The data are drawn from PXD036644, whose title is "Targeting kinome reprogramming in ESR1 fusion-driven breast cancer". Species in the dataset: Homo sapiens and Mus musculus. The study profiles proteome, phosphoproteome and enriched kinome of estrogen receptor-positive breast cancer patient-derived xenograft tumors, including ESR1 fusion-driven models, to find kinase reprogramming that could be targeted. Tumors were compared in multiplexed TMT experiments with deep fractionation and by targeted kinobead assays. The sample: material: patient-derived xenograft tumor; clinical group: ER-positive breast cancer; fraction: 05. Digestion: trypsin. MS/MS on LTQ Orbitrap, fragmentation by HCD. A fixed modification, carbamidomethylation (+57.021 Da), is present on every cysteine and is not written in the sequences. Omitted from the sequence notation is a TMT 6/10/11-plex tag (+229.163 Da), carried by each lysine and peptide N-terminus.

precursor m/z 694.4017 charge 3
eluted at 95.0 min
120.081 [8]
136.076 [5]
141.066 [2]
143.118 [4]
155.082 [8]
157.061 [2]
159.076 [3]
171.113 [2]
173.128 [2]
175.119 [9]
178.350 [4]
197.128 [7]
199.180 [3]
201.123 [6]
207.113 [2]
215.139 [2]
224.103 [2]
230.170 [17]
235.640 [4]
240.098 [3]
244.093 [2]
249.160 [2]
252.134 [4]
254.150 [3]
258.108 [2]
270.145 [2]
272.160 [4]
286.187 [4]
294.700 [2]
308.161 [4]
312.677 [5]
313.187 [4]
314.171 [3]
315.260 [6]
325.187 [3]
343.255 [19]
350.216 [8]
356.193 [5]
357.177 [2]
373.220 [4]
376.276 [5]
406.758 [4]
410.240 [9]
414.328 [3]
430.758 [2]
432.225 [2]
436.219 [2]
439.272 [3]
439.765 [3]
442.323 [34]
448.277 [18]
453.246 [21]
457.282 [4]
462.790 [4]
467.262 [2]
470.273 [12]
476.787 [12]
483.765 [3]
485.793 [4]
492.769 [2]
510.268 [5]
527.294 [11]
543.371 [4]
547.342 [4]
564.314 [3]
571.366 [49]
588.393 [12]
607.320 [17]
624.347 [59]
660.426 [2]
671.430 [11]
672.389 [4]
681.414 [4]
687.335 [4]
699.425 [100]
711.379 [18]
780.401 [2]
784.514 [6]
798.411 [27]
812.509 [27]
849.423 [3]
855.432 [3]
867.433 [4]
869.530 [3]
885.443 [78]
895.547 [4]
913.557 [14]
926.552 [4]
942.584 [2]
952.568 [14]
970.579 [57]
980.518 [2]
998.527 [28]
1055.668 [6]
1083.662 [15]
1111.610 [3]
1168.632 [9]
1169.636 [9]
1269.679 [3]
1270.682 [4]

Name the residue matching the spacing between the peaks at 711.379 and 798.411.
The gap amounts to 87.032; the matching residue is serine (S) at residue mass 87.032.

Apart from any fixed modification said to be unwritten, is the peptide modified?
No, nothing to report.

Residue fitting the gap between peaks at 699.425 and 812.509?
gap=113.084; residue=leucine or isoleucine (L/I); residue mass=113.084

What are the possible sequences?
LVEQLTGLISSSPGPPTR
Conf.: fairly confident

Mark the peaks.
141.07 TG-H2O internal, 143.12 GL-CO internal, 155.08 PG internal, 159.08 TG internal, 171.11 GL internal, 173.13 IS-CO internal, 175.12 y1, 197.13 LT-H2O internal, 201.12 IS internal, 215.14 LT internal, 230.17 tag ion, 235.64 y4++, 240.10 EQ-H2O internal, 252.13 PGP internal, 254.15 LTG-H2O internal, 258.11 EQ internal, 272.16 LTG internal, 312.68 y6++, 315.26 a1, 343.26 b1, 356.19 y7++, 357.18 VEQ internal, 373.22 y3, 414.33 a2, 442.32 b2, 453.25 y4-NH3, 470.27 y4, 510.27 y5-NH3, 527.29 y5, 543.37 a3, 571.37 b3, 607.32 y6-NH3, 624.35 y6, 671.43 a4, 681.41 b4-H2O, 699.43 b4, 711.38 y7, 780.40 y8-H2O, 784.51 a5, 798.41 y8, 812.51 b5, 867.43 y9-H2O, 885.44 y9, 895.55 b6-H2O, 913.56 b6, 942.58 a7, 952.57 b7-H2O, 970.58 b7, 980.52 y10-H2O, 998.53 y10, 1055.67 a8, 1083.66 b8, 1111.61 y11, 1168.63 y12, 1169.64 y12 isotope, 1269.68 y13, 1270.68 y13 isotope